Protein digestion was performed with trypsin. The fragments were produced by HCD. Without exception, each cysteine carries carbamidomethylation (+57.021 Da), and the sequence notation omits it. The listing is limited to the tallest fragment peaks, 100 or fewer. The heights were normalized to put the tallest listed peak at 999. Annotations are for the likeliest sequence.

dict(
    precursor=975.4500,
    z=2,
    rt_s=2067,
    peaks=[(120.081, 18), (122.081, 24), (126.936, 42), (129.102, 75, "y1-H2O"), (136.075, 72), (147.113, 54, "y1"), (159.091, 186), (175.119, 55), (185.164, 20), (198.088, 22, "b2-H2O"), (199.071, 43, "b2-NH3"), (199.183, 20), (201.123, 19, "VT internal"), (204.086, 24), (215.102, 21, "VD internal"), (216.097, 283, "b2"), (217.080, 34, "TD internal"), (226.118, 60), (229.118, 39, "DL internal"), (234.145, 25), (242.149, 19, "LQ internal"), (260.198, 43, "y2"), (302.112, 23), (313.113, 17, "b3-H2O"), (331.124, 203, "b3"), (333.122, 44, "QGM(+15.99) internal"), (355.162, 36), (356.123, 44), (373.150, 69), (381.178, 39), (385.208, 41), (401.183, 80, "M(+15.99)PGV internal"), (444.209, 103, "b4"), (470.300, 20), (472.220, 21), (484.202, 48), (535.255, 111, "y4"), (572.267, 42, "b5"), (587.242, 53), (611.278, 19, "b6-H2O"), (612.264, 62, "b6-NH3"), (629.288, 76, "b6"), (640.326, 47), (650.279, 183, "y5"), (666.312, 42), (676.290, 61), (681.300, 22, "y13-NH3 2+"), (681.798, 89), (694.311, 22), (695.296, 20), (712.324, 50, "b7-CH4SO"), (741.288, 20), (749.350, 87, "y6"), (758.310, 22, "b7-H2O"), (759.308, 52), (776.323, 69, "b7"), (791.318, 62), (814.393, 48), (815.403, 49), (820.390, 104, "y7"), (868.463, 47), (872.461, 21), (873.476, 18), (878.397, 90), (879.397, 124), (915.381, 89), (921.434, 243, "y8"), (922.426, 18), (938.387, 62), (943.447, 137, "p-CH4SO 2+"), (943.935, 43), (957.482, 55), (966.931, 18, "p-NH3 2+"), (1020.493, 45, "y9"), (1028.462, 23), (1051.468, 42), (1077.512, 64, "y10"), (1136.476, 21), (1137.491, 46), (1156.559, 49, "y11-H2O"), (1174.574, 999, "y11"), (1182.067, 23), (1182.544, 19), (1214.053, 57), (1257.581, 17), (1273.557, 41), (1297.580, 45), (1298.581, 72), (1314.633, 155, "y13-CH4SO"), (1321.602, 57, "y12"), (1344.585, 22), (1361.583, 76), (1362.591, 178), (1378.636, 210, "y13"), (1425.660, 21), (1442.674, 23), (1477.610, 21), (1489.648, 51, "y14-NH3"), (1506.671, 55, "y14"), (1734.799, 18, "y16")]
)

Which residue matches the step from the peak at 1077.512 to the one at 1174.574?
gap=97.062; residue=proline (P); residue mass=97.053

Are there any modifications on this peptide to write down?
Yes, report oxidation on M7.

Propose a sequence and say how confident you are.
NTDLQGM(+15.99)PGVTAVDCDLK 99%

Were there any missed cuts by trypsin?
No site was missed.

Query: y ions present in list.
y1, y2, y4, y5, y6, y7, y8, y9, y10, y11, y12, y13, y14 and y16.